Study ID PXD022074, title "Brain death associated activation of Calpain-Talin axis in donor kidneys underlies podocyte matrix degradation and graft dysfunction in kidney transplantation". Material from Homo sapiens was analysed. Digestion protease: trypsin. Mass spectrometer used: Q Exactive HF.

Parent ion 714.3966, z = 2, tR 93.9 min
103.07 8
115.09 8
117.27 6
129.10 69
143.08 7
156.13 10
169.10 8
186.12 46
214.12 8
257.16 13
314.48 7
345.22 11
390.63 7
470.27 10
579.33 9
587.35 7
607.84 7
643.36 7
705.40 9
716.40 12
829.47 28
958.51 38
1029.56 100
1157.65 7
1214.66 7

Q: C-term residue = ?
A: Arginine, written R.

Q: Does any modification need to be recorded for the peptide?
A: None.

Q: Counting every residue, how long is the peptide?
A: Length: 14 residues.

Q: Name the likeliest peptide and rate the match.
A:
1. AAAGKAELELELGR	0.99

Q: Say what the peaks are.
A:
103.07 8 ?
115.09 8 a2
117.27 6 ?
129.10 69 ?
143.08 7 b2
156.13 10 ?
169.10 8 ?
186.12 46 a3
214.12 8 b3
257.16 13 AGK internal
314.48 7 ?
345.22 11 y3
390.63 7 ?
470.27 10 b6
579.33 9 y10 2+
587.35 7 y5
607.84 7 y11 2+
643.36 7 y12 2+
705.40 9 p-H2O 2+
716.40 12 y6
829.47 28 y7
958.51 38 y8
1029.56 100 y9
1157.65 7 y10
1214.66 7 y11

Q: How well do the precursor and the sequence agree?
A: Calc. m/z 714.3963, error +0.5 ppm.

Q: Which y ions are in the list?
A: y3, y5, y6, y7, y8, y9, y10, y11 and y12.

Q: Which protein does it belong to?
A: Plectin (PLEC, Q15149), residues 2074 to 2087.

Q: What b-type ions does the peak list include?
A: b2, b3 and b6.